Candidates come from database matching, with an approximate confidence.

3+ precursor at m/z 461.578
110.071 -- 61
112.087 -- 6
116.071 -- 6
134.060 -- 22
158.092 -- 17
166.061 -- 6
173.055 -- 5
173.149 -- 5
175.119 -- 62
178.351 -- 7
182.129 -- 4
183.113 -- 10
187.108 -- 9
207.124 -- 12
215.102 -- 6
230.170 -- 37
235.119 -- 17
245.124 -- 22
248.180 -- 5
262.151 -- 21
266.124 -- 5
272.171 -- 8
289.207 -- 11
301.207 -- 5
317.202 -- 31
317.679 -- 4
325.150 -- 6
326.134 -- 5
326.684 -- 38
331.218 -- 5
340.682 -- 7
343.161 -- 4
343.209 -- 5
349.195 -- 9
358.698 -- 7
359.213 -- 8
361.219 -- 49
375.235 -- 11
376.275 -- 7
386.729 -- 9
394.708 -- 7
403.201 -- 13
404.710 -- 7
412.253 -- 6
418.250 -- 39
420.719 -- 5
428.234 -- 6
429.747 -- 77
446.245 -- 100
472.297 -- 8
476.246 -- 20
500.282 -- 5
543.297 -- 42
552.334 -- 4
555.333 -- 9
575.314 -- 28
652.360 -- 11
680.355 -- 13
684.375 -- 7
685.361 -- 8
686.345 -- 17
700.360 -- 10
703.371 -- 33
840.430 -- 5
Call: [TMT6plex]-SEPHQVDVSR
Posterior probability: 99%
PTMs: a TMT 6/10/11-plex tag on the N-terminus | Formula: C55[13C]4H96N17[15N]O20 | Calculated monoisotopic mass: 1381.7153 Da | Matched intensity: 68% | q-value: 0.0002 | From protein: TAF5-like RNA polymerase II p300/CBP-associated factor-associated factor 65 kDa subunit 5L (TAF5L, O75529) | Position in protein: 304-313 | Taxon: Homo sapiens | Measured neutral mass: 1381.712 Da | Order taken from the database: none
Peak labels:
* 175.12 = y1
* 262.15 = y2
* 361.22 = y3
* 476.25 = y4
* 575.31 = y5
* 703.37 = y6
* 840.43 = y7
* 420.72 = y7(2+)
* 317.20 = b1
* 446.25 = b2
* 543.30 = b3
* 680.36 = b4
* 340.68 = b4(2+)
* 404.71 = b5(2+)
* 158.09 = y1-NH3
* 245.12 = y2-NH3
* 343.21 = y3-H2O
* 685.36 = y6-H2O
* 686.35 = y6-NH3
* 428.23 = b2-H2O
* 289.21 = a1
* 418.25 = a2
* 652.36 = a4
* 187.11 = internal VS
* 207.12 = internal PH-CO
* 215.10 = internal VD
* 235.12 = internal PH
* 266.12 = internal HQ
* 343.16 = internal QVD
* 110.07 = Imm-H
* 112.09 = Imm-R-NH3
* 230.17 = cleaved tag

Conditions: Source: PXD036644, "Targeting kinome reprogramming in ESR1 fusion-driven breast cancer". Organisms in this study: Homo sapiens and Mus musculus. Experimental condition: material: patient-derived xenograft tumor; clinical group: ER-positive breast cancer; fraction: 05. The protease here was trypsin. Acquisition: HCD on LTQ Orbitrap.